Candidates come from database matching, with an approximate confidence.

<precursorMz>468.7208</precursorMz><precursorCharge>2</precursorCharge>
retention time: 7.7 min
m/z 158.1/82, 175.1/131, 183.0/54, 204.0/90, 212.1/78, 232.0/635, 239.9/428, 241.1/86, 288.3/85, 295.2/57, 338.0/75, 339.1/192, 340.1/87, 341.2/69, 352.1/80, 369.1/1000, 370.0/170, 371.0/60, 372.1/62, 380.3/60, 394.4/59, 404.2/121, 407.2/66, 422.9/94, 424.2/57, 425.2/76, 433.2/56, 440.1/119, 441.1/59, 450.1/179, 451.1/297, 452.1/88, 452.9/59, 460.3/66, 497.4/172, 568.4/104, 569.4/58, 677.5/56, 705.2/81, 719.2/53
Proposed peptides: {"(-17.03)-QQEAQHGR": 0.99}
Modifications: cyclisation to pyroglutamate on the N-terminus | Monoisotopic mass: 935.4209 Da | Precursor mass error: +6.5 ppm | Intensity explained: 53% | Bond coverage: 4 of 7 | Observed mass: 935.427 Da | Order taken from the database: Q1-Q2, E3-A4, Q5-H6
Peak labels:
m/z 158.1/82 "y1-NH3", 175.1/131 "y1", 183.0/54 "?", 204.0/90 "?", 212.1/78 "a2", 232.0/635 "y2", 239.9/428 "b2", 241.1/86 "?", 288.3/85 "?", 295.2/57 "?", 338.0/75 "?", 339.1/192 "?", 340.1/87 "?", 341.2/69 "?", 352.1/80 "?", 369.1/1000 "b3 or y3", 370.0/170 "?", 371.0/60 "?", 372.1/62 "?", 380.3/60 "?", 394.4/59 "?", 404.2/121 "?", 407.2/66 "?", 422.9/94 "b4-NH3", 424.2/57 "?", 425.2/76 "?", 433.2/56 "?", 440.1/119 "b4", 441.1/59 "?", 450.1/179 "?", 451.1/297 "?", 452.1/88 "?", 452.9/59 "?", 460.3/66 "?", 497.4/172 "y4", 568.4/104 "y5 or b5", 569.4/58 "?", 677.5/56 "?", 705.2/81 "b6", 719.2/53 "?"

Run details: The biological source of the sample is Escherichia coli. Conditions of this sample: material: cells. Digestion: trypsin. These are CID spectra acquired on LTQ Orbitrap Elite. Fragment masses are of low resolution, good to about 0.5 m/z.